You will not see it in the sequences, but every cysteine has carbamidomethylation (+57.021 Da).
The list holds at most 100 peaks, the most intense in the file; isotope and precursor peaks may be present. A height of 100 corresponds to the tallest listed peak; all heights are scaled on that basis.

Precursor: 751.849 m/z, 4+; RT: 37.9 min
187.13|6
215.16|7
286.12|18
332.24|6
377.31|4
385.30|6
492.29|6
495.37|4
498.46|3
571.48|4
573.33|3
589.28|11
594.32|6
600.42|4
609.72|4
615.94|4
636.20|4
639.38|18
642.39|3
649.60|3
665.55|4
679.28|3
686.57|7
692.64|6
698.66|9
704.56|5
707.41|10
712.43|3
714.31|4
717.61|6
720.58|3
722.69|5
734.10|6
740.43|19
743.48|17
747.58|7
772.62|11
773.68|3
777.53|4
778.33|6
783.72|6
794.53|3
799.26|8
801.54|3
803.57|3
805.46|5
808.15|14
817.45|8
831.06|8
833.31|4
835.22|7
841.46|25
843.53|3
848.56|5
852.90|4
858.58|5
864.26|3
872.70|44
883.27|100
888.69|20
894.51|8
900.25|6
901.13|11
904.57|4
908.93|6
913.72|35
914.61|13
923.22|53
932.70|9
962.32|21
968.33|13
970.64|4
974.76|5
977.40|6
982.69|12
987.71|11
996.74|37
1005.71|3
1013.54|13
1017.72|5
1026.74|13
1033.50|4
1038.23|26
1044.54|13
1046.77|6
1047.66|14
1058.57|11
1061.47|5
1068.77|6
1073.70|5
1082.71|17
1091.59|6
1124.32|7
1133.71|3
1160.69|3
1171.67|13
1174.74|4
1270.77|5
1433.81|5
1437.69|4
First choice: IGERDAWTDERDVAETFTATTFDAMR (99%)
PTMs: none; Chemical formula: C128H194N36O46S; Intensity explained: 36%; Backbone bonds with an ion: 14 of 25; Observed mass: 3003.367 Da
Labelled peaks: 286.12: b5++ | 377.31: y3 | 492.29: y4 | 571.48: b5 | 639.38: y5 | 642.39: b6 | 698.66: b18+++ | 740.43: y6 | 772.62: b13++ | 808.15: b14++ | 841.46: y7 | 872.70: b15++ | 894.51: y8-H2O | 923.22: b16++ | 987.71: b17-H2O++ | 996.74: b17++ | 1013.54: y9 | 1038.23: b18-H2O++ | 1044.54: b9 | 1082.71: b19++ | 1160.69: y10

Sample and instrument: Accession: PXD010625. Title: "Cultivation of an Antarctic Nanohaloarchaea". Experimental condition: run type: fraction series; organism: Candidatus Nanohaloarchaeum antarcticus with Halorubrum lacusprofundi (enrichment co-culture); material: cells (whole cell protein extract); extract: SDS-PAGE gel slice, in-gel trypsin digest; fraction: gel slice 52-95 kDa. Digested with trypsin. The instrument was Orbitrap Fusion Lumos. Expect fragment mass errors of up to 0.5 m/z.